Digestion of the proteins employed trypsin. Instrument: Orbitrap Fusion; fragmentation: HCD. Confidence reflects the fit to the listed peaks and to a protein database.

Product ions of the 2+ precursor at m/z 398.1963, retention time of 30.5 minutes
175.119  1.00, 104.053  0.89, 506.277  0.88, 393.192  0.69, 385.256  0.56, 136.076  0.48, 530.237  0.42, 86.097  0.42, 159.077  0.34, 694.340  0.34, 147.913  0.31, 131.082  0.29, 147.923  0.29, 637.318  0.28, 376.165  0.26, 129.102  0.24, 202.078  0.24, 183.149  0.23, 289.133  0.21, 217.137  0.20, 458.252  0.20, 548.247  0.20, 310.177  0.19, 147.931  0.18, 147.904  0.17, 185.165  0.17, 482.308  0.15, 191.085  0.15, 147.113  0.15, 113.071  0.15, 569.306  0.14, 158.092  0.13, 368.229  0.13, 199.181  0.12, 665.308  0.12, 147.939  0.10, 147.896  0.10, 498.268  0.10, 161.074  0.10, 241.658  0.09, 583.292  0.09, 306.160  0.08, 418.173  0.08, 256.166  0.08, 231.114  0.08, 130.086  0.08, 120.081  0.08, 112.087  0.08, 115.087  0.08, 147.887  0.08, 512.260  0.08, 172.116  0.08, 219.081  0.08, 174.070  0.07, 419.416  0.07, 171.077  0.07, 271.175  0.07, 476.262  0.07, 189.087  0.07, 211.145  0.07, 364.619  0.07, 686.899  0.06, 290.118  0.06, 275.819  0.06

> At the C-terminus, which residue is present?
That is arginine (R).

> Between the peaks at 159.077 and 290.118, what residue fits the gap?
The gap comes to 131.041. The residue that fits is methionine (M), residue mass 131.040.

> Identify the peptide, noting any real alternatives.
#1 TGMLSMR - confident, 99%

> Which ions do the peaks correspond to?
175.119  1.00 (y1), 104.053  0.89 (immonium M), 506.277  0.88 (y4), 393.192  0.69 (y3), 385.256  0.56 (n/a), 136.076  0.48 (n/a), 530.237  0.42 (n/a), 86.097  0.42 (immonium L/I), 159.077  0.34 (b2), 694.340  0.34 (y6), 147.913  0.31 (n/a), 131.082  0.29 (a2), 147.923  0.29 (n/a), 637.318  0.28 (y5), 376.165  0.26 (y3-NH3), 129.102  0.24 (n/a), 202.078  0.24 (n/a), 183.149  0.23 (n/a), 289.133  0.21 (y2-NH3), 217.137  0.20 (n/a), 458.252  0.20 (n/a), 548.247  0.20 (n/a), 310.177  0.19 (n/a), 147.931  0.18 (n/a), 147.904  0.17 (n/a), 185.165  0.17 (n/a), 482.308  0.15 (n/a), 191.085  0.15 (internal SM-CO), 147.113  0.15 (n/a), 113.071  0.15 (n/a), 569.306  0.14 (n/a), 158.092  0.13 (y1-NH3), 368.229  0.13 (n/a), 199.181  0.12 (n/a), 665.308  0.12 (n/a), 147.939  0.10 (n/a), 147.896  0.10 (n/a), 498.268  0.10 (n/a), 161.074  0.10 (n/a), 241.658  0.09 (n/a), 583.292  0.09 (n/a), 306.160  0.08 (y2), 418.173  0.08 (n/a), 256.166  0.08 (n/a), 231.114  0.08 (n/a), 130.086  0.08 (n/a), 120.081  0.08 (n/a), 112.087  0.08 (immonium R-NH3), 115.087  0.08 (n/a), 147.887  0.08 (n/a), 512.260  0.08 (n/a), 172.116  0.08 (n/a), 219.081  0.08 (internal SM), 174.070  0.07 (n/a), 419.416  0.07 (n/a), 171.077  0.07 (n/a), 271.175  0.07 (n/a), 476.262  0.07 (n/a), 189.087  0.07 (n/a), 211.145  0.07 (n/a), 364.619  0.07 (n/a), 686.899  0.06 (n/a), 290.118  0.06 (b3), 275.819  0.06 (n/a)

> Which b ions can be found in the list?
b2 and b3.

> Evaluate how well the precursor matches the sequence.
Theoretical m/z = 398.1962, thus error = +0.2 ppm.

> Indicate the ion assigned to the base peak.
m/z 175.119 is due to y1, that is, the last residue (R), charge 1+.

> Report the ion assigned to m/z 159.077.
You are looking at b2 at m/z 159.077, which corresponds to the first 2 residues (TG), charge 1+.